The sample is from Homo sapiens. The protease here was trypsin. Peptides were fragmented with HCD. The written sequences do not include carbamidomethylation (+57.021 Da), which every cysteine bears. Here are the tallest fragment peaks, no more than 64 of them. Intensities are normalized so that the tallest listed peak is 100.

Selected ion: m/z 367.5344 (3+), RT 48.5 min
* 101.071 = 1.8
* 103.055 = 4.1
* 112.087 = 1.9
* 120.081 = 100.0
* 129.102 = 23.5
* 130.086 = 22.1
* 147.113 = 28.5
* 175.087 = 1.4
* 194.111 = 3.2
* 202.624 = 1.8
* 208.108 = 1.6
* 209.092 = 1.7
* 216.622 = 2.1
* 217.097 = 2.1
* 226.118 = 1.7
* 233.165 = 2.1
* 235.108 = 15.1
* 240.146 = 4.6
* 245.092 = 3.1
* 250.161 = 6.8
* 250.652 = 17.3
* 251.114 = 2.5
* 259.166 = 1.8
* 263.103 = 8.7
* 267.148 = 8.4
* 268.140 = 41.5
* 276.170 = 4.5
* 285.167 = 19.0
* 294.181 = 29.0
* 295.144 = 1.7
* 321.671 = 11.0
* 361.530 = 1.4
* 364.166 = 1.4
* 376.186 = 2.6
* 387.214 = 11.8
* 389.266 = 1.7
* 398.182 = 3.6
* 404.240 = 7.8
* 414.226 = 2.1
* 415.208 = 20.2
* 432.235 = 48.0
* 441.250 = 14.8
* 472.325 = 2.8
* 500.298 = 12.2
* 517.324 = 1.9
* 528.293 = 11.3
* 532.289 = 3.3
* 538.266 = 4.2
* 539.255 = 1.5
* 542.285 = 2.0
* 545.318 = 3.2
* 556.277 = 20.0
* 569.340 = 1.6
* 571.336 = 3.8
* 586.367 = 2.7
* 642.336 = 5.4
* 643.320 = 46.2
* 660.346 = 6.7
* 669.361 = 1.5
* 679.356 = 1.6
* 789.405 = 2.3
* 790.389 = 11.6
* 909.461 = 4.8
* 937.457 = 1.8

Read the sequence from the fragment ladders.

Charge 3+ and m/z 367.5344 put the neutral mass of the precursor at 1099.581 Da.

y series, C-terminal residue first, counted from water plus a proton (19.018):
y1 147.113: +128.095 = K
y2 294.181: +147.068 = F
y3 441.250: +147.069 = F
y4 556.277: +115.027 = D
y5 669.361: +113.084 = L/I
Remainder from the last y ion to MH+: 431.23 = an unassigned stretch

Series: b; read from: N-terminus; start: a proton (1.007):
b2 285.167: +284.160 = maybe Q + R; order not shown
b3 432.235: +147.068 = F
b4 545.318: +113.083 = L/I
b5 660.346: +115.028 = D
The whole peptide (MH+ - H2O) lies 422.23 above the last b ion, matching an unassigned stretch

Reading, N- to C-terminus: [284.160 Da]FLDFFK (unresolved stretches are given as masses). L is written for L/I.

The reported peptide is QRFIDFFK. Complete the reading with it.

284.160: QR, 284.160 by calculation
Whole peptide: calculated 1099.581 Da, measured 1099.581.

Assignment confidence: 0.99
Annotation:
mz,ion
147.113,y1
294.181,y2
441.250,y3
556.277,y4
669.361,y5
285.167,b2
432.235,b3
216.622,b3²⁺
545.318,b4
660.346,b5
129.102,y1-H2O
130.086,y1-NH3
276.170,y2-H2O
538.266,y4-H2O
539.255,y4-NH3
268.140,b2-NH3
414.226,b3-H2O
415.208,b3-NH3
208.108,b3-NH3²⁺
528.293,b4-NH3
642.336,b5-H2O
643.320,b5-NH3
321.671,b5-H2O²⁺
789.405,b6-H2O
790.389,b6-NH3
937.457,b7-NH3
101.071,a1
404.240,a3
517.324,a4
361.530,precursor-H2O³⁺
235.108,DF-CO internal
263.103,DF internal
267.148,FF-CO internal
295.144,FF internal
376.186,FID internal
532.289,RFID internal
112.087,Imm-R-NH3
120.081,Imm-F